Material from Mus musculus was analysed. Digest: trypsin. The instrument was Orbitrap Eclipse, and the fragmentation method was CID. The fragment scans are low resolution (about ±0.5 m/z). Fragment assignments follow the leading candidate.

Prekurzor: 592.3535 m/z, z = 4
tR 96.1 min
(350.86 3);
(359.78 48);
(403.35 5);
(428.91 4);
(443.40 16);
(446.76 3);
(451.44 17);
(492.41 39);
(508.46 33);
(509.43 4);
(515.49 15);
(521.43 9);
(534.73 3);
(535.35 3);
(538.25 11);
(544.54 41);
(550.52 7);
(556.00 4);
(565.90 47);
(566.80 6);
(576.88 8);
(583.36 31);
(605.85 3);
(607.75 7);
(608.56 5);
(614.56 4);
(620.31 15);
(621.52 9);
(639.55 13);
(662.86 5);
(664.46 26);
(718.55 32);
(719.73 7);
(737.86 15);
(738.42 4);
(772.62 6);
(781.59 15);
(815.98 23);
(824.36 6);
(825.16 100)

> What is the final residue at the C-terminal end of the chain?
The residue is lysine (K).

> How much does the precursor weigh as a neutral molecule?
Using (m/z − 1.00728) × 4, the mass is 2365.385 Da.

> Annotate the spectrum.
451.44 = y1+ +K[+304.2071]; 508.46 = y2+ +G; 718.55 = y4+ +PL; 359.78 = y4++; 403.35 = y5++ +S; 446.76 = y6++ +S; 576.88 = y8++ +LF; 664.46 = b6++; 737.86 = b7++ +F; 781.59 = b8++ +S; 825.16 = b9++ +S; 815.98 = b9-H2O++; 509.43 = y2+ M+1; 719.73 = y4+ M+1

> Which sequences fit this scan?
[+304.2071]-SK[+304.2071]DFQLFSSPLGK[+304.2071] (99%)